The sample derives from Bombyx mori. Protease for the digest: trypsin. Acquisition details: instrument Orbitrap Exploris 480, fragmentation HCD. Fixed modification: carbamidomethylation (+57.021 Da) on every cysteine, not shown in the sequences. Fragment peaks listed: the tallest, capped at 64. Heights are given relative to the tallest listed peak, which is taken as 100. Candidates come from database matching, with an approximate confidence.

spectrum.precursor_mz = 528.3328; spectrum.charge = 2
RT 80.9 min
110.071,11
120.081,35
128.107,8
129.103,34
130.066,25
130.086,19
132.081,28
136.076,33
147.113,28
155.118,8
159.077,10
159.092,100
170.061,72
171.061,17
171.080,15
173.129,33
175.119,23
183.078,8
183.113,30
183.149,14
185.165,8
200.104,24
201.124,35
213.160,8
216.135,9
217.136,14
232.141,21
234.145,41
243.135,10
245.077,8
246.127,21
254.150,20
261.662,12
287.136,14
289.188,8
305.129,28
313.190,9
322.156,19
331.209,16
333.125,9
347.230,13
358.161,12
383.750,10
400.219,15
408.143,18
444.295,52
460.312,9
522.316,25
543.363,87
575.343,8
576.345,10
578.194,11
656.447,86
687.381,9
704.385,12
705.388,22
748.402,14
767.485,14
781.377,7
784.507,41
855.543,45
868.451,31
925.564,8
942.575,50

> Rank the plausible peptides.
1. LSAQLVLVGR (confidence 99%)

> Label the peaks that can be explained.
{"173.129": "a2", "175.119": "y1", "183.113": "b2-H2O", "201.124": "b2", "232.141": "y2", "254.150": "b3-H2O", "287.136": "SAQ internal", "313.190": "AQL internal", "331.209": "y3", "400.219": "b4", "444.295": "y4", "543.363": "y5", "656.447": "y6", "767.485": "y7-NH3", "784.507": "y7", "855.543": "y8", "942.575": "y9"}